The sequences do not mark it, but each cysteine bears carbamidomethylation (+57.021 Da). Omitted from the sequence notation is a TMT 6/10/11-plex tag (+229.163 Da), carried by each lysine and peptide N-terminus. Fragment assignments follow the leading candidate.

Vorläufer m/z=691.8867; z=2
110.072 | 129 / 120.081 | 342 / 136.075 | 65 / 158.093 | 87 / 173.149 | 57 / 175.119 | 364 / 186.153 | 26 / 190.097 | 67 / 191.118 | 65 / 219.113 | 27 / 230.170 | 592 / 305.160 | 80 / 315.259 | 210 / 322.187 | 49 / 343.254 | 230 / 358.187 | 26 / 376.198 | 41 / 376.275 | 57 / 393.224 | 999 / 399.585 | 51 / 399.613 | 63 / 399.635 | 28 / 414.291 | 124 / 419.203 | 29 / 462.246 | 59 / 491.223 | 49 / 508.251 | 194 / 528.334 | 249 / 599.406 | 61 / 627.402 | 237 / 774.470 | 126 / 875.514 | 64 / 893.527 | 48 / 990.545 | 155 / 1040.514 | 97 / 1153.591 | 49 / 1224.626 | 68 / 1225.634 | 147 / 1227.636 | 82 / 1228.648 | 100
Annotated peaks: 175.12: y1, 322.19: y2, 393.22: y3, 508.25: y4, 1040.51: y9, 343.25: b1, 414.29: b2, 528.33: b3, 627.40: b4, 774.47: b5, 875.51: b6, 990.55: b7, 158.09: y1-NH3, 305.16: y2-NH3, 376.20: y3-NH3, 491.22: y4-NH3, 315.26: a1, 599.41: a4, 191.12: internal-AF-CO, 219.11: internal-AF, 120.08: Imm-F, 230.17: intact tag
Best hit: IANVFTN(deam)AFR - near certain, 99%
Mods: deamidation on N7
Monoisotopic mass: 1381.7557 Da
Share of listed intensity explained: 79%
From protein: Myeloperoxidase (Mpo, A0A0G2K1A2)
Species: Rattus norvegicus
Observed mass: 1381.759 Da
Residues the ladder does not order: none

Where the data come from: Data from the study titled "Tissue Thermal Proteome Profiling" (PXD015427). The sample under study is from Rattus norvegicus. The peptides result from digestion with trypsin. Acquisition details: instrument Q Exactive, fragmentation HCD.